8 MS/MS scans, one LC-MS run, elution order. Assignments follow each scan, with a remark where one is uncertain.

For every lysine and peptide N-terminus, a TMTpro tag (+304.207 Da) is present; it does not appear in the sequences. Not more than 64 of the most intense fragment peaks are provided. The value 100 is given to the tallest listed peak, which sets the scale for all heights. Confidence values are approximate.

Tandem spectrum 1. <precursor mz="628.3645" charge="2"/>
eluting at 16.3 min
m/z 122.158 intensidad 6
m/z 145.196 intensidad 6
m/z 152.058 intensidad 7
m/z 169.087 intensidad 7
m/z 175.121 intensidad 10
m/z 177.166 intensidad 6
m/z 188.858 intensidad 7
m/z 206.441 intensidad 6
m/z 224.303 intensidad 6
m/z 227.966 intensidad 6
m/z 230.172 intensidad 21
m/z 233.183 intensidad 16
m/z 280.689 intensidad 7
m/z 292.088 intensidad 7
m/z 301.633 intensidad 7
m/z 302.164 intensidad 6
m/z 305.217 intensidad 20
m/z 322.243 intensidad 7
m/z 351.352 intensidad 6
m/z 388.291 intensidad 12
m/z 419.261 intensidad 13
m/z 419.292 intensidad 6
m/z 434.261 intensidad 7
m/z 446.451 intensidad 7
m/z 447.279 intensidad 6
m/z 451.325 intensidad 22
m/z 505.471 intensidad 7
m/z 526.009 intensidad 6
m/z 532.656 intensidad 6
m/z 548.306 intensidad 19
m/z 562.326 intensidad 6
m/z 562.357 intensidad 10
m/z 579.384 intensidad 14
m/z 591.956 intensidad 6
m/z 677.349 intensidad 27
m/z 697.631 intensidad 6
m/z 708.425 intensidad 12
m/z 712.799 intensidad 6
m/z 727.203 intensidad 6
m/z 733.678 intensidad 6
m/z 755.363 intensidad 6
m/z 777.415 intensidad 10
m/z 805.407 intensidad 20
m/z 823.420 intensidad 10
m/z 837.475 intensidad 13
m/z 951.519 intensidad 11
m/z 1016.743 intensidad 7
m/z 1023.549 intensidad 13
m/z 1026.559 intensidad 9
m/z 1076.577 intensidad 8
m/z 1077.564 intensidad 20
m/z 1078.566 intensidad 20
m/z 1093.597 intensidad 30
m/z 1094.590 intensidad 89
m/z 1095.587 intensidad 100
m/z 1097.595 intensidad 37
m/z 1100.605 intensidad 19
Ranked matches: {"GDAEAGK": "unlikely, 30%"}
Ions assigned:
cleaved tag	305.217
y1	451.325
b3	548.306
y3-NH3	562.357
y3	579.384
b4	677.349
y4	708.425
a6	777.415
b6	805.407

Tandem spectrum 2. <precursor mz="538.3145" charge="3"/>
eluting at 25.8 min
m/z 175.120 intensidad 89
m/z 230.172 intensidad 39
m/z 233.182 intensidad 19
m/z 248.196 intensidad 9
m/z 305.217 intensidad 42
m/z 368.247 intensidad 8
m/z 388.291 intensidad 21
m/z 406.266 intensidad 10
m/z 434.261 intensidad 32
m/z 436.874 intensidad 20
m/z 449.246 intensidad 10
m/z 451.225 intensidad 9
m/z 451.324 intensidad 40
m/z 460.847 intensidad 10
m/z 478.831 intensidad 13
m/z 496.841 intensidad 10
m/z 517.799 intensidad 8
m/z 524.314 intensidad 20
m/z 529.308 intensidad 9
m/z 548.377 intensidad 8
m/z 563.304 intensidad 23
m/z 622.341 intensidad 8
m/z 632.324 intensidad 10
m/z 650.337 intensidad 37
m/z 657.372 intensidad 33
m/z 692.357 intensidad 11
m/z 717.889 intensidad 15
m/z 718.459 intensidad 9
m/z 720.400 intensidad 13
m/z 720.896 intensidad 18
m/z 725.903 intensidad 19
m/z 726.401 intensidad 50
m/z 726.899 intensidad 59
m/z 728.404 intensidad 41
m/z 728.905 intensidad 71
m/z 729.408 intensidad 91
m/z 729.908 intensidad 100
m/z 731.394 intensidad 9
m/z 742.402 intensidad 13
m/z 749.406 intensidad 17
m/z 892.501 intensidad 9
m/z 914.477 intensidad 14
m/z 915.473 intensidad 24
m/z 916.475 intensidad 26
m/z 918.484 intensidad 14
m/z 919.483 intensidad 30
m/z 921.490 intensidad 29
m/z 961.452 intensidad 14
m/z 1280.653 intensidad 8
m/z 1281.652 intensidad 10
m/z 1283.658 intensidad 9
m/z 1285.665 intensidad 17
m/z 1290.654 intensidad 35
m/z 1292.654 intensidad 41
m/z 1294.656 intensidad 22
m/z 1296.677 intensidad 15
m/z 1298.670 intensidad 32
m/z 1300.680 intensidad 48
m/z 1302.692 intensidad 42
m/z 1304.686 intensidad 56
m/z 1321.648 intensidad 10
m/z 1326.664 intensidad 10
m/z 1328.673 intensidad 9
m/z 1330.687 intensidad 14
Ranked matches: {"EESVEQKR": "probable, 85%"}
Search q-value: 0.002
Organism: Mus musculus
Ions assigned:
y1	175.120
cleaved tag	305.217
y3++	368.247
a1	406.266
b1	434.261
b2	563.304
a3	622.341
b3-H2O	632.324
b3	650.337
y3-NH3	718.459
b4-H2O	731.394
b4	749.406

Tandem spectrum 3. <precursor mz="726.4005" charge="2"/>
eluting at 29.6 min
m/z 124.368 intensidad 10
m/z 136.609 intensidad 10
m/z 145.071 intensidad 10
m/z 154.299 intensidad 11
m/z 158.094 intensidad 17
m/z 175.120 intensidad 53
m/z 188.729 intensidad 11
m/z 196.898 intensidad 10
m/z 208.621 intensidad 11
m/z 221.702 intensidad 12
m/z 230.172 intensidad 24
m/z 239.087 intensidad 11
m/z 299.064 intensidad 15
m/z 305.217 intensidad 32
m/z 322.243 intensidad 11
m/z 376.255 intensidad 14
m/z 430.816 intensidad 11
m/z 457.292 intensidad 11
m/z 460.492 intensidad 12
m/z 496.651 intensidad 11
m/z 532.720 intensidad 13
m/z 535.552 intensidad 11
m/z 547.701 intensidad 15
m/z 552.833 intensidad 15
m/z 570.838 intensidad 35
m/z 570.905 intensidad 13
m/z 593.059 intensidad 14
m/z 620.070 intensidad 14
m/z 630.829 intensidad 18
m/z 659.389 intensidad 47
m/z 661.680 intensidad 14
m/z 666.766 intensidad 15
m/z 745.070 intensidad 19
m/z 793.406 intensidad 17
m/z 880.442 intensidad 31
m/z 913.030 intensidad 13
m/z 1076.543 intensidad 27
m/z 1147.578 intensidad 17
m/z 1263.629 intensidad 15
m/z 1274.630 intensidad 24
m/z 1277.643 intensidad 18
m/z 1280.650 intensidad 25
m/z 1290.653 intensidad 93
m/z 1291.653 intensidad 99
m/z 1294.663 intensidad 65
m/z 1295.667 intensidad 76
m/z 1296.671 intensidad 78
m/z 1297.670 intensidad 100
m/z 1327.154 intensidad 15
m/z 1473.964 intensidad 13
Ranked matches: {"ASSNESLVANR": "possible, 55%"}
Ions assigned:
y1-NH3	158.094
y1	175.120
cleaved tag	305.217
b1	376.255
y6	659.389
b5	793.406
b6	880.442
y10	1076.543

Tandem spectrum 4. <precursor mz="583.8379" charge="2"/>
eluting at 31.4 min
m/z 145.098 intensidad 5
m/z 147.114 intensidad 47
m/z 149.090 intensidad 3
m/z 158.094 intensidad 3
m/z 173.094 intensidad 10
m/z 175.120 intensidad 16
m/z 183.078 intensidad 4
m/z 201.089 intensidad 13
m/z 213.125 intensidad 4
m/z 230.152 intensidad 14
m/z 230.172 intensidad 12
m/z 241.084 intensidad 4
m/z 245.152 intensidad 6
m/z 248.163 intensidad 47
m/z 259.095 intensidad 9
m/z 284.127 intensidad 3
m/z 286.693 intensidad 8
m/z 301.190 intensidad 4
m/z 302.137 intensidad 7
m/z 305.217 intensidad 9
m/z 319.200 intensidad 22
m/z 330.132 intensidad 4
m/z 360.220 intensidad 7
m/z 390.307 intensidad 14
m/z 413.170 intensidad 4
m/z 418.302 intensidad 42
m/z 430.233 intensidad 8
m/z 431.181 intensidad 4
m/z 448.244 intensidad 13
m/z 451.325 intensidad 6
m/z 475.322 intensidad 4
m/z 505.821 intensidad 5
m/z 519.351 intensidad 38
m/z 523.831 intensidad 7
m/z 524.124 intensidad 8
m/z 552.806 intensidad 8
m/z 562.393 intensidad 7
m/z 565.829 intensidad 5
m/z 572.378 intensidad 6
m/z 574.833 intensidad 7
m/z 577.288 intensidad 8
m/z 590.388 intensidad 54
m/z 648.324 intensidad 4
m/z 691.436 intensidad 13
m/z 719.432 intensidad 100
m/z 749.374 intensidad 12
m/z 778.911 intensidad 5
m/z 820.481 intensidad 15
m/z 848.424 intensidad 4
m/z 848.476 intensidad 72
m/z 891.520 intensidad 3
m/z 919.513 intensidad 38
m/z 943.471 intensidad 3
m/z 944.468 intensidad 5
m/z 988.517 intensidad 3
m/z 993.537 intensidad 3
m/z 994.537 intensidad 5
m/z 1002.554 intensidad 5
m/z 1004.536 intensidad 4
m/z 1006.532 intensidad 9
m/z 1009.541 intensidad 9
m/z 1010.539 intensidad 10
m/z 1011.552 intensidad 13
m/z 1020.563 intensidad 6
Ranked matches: no confident match

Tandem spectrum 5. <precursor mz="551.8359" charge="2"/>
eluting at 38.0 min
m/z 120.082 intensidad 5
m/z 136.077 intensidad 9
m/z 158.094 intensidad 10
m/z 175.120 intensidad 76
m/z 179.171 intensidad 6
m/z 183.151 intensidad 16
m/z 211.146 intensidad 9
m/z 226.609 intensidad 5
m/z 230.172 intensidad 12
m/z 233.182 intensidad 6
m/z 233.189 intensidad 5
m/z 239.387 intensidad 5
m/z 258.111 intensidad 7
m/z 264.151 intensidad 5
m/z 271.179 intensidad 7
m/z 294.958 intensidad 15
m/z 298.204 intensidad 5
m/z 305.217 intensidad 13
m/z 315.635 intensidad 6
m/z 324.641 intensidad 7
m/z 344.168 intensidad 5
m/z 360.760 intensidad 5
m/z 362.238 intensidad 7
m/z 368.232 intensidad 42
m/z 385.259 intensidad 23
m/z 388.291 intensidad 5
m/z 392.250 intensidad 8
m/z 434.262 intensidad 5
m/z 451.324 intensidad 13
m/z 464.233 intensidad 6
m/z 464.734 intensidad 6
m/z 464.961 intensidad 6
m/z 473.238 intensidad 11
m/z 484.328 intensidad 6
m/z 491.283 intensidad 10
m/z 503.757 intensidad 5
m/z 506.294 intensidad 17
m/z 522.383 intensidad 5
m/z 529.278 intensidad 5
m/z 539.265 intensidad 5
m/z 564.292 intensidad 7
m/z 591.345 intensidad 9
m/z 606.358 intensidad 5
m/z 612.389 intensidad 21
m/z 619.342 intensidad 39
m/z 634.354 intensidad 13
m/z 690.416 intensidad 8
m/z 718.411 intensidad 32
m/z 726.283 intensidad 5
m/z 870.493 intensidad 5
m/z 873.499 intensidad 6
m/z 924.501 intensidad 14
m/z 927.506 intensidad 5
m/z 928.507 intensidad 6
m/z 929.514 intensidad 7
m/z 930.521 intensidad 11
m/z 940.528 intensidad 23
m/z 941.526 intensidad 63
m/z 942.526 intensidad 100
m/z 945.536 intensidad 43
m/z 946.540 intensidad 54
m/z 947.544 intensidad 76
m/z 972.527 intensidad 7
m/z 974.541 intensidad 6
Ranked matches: {"GEQVPIR": "likely, 70%"}
Ions assigned:
y1-NH3	158.094
y1	175.120
y2-NH3	271.179
cleaved tag	305.217
b1	362.238
y3-NH3	368.232
y3	385.259
y4	484.328
b2	491.283
a3	591.345
y5	612.389
b3	619.342
a4	690.416
b4	718.411

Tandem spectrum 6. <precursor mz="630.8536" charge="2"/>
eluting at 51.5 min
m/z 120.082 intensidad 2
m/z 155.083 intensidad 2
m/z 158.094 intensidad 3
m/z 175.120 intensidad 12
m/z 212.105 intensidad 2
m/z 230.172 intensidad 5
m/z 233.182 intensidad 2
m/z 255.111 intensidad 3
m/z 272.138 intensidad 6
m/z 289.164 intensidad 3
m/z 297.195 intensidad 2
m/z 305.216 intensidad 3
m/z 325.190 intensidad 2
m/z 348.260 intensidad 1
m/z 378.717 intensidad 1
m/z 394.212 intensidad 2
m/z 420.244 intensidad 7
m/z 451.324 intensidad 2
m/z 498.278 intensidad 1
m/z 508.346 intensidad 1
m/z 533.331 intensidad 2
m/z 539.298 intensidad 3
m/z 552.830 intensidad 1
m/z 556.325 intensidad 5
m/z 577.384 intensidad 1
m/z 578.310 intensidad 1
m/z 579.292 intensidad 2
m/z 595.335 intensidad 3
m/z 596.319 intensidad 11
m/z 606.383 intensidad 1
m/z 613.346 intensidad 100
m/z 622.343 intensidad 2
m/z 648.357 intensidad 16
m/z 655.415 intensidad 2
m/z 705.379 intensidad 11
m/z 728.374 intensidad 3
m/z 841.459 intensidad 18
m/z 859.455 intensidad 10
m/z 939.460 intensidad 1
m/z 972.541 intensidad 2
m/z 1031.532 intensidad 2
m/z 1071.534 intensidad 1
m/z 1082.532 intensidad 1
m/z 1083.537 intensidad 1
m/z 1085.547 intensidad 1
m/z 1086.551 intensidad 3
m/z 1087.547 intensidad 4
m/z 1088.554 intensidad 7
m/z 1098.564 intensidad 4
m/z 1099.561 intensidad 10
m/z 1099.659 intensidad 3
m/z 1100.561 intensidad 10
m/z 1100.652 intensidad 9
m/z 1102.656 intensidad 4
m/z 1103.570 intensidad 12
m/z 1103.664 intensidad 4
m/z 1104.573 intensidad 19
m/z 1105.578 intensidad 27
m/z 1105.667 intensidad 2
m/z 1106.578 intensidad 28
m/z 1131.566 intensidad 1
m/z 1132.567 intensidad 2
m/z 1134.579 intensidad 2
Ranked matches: {"DSPTPLGGGR": "possible, 50%"}
Ions assigned:
y1-NH3	158.094
y1	175.120
y3-NH3	272.138
y3	289.164
cleaved tag	305.216
b1	420.244
y6-NH3	539.298
y6	556.325
prec-NH3++	622.343
b4	705.379
y9	841.459
b7	972.541

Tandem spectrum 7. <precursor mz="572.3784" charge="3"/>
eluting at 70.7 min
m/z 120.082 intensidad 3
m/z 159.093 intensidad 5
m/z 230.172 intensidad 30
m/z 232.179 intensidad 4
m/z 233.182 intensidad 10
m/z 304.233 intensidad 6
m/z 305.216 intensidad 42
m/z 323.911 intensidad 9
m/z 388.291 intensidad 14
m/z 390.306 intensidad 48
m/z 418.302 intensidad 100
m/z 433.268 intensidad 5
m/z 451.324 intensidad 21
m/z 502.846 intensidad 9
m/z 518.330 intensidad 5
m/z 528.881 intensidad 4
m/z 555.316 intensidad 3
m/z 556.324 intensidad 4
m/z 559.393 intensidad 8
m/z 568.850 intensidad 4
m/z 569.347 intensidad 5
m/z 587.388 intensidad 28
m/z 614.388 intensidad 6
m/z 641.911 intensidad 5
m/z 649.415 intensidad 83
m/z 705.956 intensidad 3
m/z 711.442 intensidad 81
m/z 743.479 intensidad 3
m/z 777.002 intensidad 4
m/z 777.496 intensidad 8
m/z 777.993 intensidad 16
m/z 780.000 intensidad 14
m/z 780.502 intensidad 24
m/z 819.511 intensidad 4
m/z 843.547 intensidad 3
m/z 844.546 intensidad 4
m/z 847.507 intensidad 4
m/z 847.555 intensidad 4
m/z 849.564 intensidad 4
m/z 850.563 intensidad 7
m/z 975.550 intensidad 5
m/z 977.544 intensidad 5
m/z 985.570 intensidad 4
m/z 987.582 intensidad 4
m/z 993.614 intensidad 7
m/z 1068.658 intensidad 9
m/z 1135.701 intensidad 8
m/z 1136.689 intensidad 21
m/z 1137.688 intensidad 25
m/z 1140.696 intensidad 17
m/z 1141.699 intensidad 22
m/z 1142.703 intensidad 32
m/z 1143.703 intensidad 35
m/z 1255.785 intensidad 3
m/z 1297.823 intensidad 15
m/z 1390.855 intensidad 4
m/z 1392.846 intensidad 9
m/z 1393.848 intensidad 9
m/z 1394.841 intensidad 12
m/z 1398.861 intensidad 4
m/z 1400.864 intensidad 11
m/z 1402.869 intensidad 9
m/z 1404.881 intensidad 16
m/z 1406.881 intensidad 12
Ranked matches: {"IPGKPYK": "possible, 60%"}
Ions assigned:
cleaved tag	305.216
a1	390.306
b1	418.302
y1	451.324
b4++	502.846
int PGK	587.388
y2	614.388
y6++	649.415
y3	711.442
int PGKPY	847.507
y6	1297.823

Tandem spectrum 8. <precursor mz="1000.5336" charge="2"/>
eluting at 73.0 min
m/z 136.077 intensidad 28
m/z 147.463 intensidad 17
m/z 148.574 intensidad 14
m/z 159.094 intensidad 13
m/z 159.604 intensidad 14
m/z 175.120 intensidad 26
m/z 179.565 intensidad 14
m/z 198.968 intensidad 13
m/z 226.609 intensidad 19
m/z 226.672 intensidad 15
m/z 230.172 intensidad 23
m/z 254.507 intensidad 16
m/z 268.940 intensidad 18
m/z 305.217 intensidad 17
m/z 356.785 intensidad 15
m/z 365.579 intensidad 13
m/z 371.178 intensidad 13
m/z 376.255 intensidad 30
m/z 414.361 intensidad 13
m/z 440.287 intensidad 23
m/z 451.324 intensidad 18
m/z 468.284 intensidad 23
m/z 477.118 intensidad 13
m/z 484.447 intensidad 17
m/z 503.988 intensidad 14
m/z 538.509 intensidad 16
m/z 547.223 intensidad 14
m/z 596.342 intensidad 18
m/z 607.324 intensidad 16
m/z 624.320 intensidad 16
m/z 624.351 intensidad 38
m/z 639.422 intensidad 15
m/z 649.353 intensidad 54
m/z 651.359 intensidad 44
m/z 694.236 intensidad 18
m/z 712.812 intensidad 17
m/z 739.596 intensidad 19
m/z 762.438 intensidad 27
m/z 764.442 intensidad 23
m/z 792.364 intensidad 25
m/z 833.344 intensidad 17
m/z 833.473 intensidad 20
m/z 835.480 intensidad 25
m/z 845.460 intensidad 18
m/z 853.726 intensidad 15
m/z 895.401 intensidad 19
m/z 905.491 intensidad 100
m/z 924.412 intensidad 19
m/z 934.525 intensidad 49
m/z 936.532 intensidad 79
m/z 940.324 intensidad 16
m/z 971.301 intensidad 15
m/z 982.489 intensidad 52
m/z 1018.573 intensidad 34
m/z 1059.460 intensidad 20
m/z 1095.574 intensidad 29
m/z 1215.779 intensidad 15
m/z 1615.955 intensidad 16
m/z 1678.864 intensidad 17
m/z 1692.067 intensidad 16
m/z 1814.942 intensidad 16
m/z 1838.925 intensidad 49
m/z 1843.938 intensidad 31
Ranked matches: {"YQEQELPPSPPSAPR": "likely, 80%"}
Ions assigned:
Y immonium	136.077
y1	175.120
cleaved tag	305.217
a1	440.287
b1	468.284
b2	596.342
y6-NH3	607.324
y6	624.351
y9	905.491
b5	982.489
y10	1018.573
b6	1095.574

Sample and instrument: Sample species: Mus musculus. Protease for the digest: trypsin. Fragmentation: HCD; instrument: Orbitrap Exploris 480.